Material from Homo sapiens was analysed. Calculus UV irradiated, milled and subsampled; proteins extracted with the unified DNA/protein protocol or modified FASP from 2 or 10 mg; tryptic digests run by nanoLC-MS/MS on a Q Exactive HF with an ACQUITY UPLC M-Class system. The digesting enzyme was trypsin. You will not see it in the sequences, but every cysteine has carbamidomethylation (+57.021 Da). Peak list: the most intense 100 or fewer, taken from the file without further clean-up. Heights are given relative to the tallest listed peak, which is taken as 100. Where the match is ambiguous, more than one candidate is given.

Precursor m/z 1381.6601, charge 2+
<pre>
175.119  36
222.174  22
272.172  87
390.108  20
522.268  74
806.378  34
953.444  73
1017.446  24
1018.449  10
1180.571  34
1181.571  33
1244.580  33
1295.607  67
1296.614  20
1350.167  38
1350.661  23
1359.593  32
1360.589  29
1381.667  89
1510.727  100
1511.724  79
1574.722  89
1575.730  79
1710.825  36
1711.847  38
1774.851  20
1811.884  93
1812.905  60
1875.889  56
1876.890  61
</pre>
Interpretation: IICDNTGITTVSKN[Deamidated]NIFM[Oxidation]SNSYPR - 0.85; else none of these - 0.15
Chemical formula: C117H188N32O41S2
Calculated mass: 2761.3051 Da
Precursor error: +0.2 ppm
Explained intensity: 85%
Cleavages seen: 9 of 23
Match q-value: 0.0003
Source protein: Myeloperoxidase (MPO, P05164)
Precursor neutral mass: 2761.306 Da
Residues whose order the peaks leave open: I1-I8, T10-V11, S12-K13, N15-I16, F17-N20, S21-Y22
Assignments: 175.119 y1+ | 272.172 y2+ | 522.268 y4+ | 1017.446 y8+ | 1244.580 y10+ | 1359.593 y11+ | 1574.722 y13+ | 1774.851 y15+ | 1875.889 y16+ | 806.378 y7-CH4SO+ | 953.444 y8-CH4SO+ | 1180.571 y10-CH4SO+ | 1295.607 y11-CH4SO+ | 1510.727 y13-CH4SO+ | 1811.884 y16-CH4SO+ | 1381.667 parent++ | 390.108 internal CDN | 1018.449 y8+ 13C | 1181.571 y10-CH4SO+ 13C | 1296.614 y11-CH4SO+ 13C | 1360.589 y11+ 13C | 1511.724 y13-CH4SO+ 13C | 1575.730 y13+ 13C | 1876.890 y16+ 13C